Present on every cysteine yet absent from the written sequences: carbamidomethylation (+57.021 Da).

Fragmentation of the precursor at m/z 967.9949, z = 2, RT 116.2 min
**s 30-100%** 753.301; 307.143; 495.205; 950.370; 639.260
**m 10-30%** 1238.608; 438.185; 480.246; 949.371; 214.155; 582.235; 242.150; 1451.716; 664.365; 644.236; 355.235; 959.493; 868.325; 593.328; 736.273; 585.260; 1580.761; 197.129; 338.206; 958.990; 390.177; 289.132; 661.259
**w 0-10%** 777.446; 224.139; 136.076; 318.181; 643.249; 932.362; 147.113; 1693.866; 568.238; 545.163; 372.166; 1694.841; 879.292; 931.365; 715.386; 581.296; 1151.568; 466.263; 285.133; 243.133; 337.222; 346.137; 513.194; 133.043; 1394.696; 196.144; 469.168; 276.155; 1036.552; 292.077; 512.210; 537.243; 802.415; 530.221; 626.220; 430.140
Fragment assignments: 147.113 -> y(1) +K, 276.155 -> y(2) +E, 480.246 -> y(4) +GF, 593.328 -> y(5) +L, 664.365 -> y(6) +A, 777.446 -> y(7) +L, 1036.552 -> y(9) +CV, 1151.568 -> y(10) +D, 1238.608 -> y(11) +S, 1394.696 -> y(13) +GV, 1451.716 -> y(14) +G, 1580.761 -> y(15) +E, 242.150 -> b(2) +QL, 355.235 -> b(3) +I, 224.139 -> b(2)-18, 337.222 -> b(3)-18, 338.206 -> b(3)-17, 466.263 -> b(4)-18, 581.296 -> b(6)-17, 214.155 -> a(2), 958.990 -> p-18(2+), 959.493 -> p-17(2+), 318.181 -> internal LGF, 133.043 -> imm(C(cam))
Match: QLIEGGVSDCVLALGFEK (99%)
Calculated monoisotopic mass: 1933.9819 Da | Backbone bonds with an ion: 13 of 17 | Source protein: Sterol carrier protein 2 (NEMVEDRAFT_v1g207642, A7S6P2) | Residues: 97-114 | Neutral mass: 1933.975 Da | Residues whose order the peaks leave open: Q1-L2, G6-V7, C10-V11, G15-F16

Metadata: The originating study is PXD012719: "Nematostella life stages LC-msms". The sample material stems from Nematostella vectensis. Proteolysis was carried out with trypsin. Spectra were recorded on Q Exactive using HCD fragmentation.